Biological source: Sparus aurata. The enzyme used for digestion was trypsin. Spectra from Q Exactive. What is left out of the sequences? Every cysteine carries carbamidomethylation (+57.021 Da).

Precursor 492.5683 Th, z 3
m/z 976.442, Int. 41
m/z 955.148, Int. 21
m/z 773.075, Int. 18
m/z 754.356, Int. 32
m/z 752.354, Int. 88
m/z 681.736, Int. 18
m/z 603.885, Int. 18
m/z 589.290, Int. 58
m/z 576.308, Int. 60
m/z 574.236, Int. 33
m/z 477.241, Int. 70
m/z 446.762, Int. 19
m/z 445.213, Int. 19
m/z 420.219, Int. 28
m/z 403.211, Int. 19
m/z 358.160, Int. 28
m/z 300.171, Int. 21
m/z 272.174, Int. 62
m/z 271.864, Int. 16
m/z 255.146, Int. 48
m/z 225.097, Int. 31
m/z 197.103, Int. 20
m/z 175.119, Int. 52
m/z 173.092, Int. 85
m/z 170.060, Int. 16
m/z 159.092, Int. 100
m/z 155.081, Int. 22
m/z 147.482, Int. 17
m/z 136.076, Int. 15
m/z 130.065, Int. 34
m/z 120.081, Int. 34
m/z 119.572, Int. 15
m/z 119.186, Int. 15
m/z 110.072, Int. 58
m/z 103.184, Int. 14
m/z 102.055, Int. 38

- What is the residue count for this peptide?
  A total of 11 residues.

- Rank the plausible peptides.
  AEWLSHYWMPR
Estimated probability: 0.99

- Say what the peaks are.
  Imm-E 102.055, Imm-H 110.072, Imm-Y 136.076, Imm-W 159.092, a2 173.092, y1 175.119, internal-SH-CO 197.103, internal-SH 225.097, y2-NH3 255.146, y2 272.174, internal-WL 300.171, y3 403.211, y6(2+) 445.213, y4 589.290, y5 752.354, y7 976.442

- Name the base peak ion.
  The signal at m/z 159.092 corresponds to Imm-W, namely the immonium ion of tryptophan.

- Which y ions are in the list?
  y1, y2, y3, y4, y5, y6 and y7.

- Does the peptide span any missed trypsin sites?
  Zero.